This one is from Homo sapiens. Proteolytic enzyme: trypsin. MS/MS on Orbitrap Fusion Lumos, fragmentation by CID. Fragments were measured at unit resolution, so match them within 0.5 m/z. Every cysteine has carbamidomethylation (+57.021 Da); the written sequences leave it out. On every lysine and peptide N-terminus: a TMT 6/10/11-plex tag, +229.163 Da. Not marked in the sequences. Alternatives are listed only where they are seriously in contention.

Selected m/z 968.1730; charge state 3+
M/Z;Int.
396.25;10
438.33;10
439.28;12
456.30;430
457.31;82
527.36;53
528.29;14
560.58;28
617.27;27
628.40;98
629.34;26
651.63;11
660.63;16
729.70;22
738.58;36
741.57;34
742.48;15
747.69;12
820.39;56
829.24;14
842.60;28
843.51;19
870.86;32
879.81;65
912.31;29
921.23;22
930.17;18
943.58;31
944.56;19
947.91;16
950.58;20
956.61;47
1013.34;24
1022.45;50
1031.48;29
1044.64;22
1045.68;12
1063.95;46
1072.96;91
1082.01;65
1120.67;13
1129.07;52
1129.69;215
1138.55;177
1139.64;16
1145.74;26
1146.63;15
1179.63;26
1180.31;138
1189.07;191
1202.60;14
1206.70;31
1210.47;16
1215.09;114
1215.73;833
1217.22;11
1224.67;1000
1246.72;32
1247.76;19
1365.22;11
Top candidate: PAHLLQDDISSSYTTTTTITAPPSR (99%)
Cleavages seen: 10 of 24; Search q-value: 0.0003; Source protein: Stearoyl-CoA desaturase (SCD, O00767); Protein's organism: Homo sapiens
Peak identities: 456.30: y4, 457.31: y4 iso1, 527.36: y5, 528.29: y5 iso1, 560.58: b8(2+), 628.40: y6, 629.34: y6 iso1, 738.58: b12-18(2+), 741.57: y7, 742.48: y7 iso1, 842.60: y8, 843.51: y8 iso1, 943.58: y9, 944.56: y9 iso1, 1044.64: y10, 1045.68: y10 iso1, 1072.96: b18-18(2+) or b18-17(2+), 1138.55: b19(2+), 1145.74: y11, 1146.63: y11 iso1, 1179.63: b20-18(2+), 1189.07: b20(2+), 1215.09: b21-18(2+), 1246.72: y12, 1247.76: y12 iso1